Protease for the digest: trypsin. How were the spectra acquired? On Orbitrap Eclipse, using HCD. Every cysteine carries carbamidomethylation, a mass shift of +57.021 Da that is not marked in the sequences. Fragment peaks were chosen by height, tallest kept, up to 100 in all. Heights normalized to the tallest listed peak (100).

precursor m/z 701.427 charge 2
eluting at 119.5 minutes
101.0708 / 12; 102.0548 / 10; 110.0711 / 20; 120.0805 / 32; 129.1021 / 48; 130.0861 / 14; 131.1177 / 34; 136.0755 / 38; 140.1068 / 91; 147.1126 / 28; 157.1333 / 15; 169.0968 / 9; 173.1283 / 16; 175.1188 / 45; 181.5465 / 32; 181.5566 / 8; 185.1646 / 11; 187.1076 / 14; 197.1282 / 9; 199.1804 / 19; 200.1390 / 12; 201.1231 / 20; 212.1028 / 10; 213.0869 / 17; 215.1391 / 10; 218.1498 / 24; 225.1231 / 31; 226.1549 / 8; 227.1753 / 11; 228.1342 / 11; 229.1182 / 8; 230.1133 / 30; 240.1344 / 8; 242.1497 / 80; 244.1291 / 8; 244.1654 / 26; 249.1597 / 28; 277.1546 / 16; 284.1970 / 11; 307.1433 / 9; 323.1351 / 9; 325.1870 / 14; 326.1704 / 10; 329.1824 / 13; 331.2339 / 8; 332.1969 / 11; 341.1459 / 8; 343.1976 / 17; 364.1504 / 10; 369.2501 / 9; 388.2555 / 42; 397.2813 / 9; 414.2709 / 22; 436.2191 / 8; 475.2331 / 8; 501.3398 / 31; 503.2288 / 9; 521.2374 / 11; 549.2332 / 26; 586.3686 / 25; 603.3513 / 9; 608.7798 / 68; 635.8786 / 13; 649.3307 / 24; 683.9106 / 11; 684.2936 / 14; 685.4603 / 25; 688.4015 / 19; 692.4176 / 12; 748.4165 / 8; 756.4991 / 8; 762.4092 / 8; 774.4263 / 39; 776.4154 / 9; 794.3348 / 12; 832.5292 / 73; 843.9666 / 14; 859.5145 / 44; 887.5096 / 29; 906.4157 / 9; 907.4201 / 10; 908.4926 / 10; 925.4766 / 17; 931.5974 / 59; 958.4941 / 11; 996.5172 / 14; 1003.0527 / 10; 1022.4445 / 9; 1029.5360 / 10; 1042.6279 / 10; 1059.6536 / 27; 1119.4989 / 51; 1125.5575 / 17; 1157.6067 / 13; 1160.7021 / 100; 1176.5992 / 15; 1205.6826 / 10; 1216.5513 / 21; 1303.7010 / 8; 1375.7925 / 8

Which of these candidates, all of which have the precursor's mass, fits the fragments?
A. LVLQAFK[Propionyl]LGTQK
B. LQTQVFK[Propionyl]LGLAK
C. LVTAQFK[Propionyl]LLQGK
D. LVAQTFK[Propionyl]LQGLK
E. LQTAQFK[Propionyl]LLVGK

B; LQTQVFK[Propionyl]LGLAK.

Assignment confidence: probable, 90%
Peak assignments: 101.0708 Q immonium, 120.0805 F immonium, 129.1021 y_1-H2O, 130.0861 y_1-NH3, 147.1126 y_1, 200.1390 y_2-H2O, 201.1231 y_2-NH3, 218.1498 y_2, 225.1231 b_2-NH3, 242.1497 b_2, 284.1970 internal-LGL, 325.1870 b_3-H2O, 326.1704 b_3-NH3, 329.1824 internal-TQV, 331.2339 y_3, 343.1976 b_3, 388.2555 y_4, 501.3398 y_5, 635.8786 y_11-H2O 2+, 685.4603 y_6, 692.4176 prec-H2O 2+, 832.5292 y_7, 931.5974 y_8, 1042.6279 y_9-NH3, 1059.6536 y_9, 1160.7021 y_10